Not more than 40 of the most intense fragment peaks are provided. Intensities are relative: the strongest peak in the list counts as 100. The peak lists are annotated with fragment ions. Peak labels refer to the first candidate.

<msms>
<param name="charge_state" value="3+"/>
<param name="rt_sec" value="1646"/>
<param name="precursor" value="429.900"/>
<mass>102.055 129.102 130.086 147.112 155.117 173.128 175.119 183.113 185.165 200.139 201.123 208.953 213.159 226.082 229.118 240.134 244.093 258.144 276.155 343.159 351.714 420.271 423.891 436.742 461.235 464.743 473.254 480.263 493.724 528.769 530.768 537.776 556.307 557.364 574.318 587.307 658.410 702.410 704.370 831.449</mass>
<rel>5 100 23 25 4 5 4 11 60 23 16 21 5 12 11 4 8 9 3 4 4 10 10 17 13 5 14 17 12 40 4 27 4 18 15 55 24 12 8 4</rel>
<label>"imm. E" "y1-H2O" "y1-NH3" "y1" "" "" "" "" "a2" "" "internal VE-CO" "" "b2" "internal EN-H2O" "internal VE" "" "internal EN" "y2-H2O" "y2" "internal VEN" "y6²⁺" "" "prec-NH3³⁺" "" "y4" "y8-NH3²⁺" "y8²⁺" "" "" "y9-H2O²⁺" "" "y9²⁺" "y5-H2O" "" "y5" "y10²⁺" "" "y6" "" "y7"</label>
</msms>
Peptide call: IVENEKINAEK with an M+1 precursor, very likely, 90%
Mods: none
Formula: C55H95N15O20
Backbone bonds with an ion: 9 of 10
Protein match: Protein dpy-30 homolog (DPY30, Q9C005)
Taxon: Homo sapiens
Order not shown by the fragments: N8-A9

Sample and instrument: Source organism: Homo sapiens. Conditions of this sample: clinical group: acute myeloid leukemia; method: Q Exactive LC-MS/MS. Protein digestion was performed with trypsin. Fragmentation mode: HCD.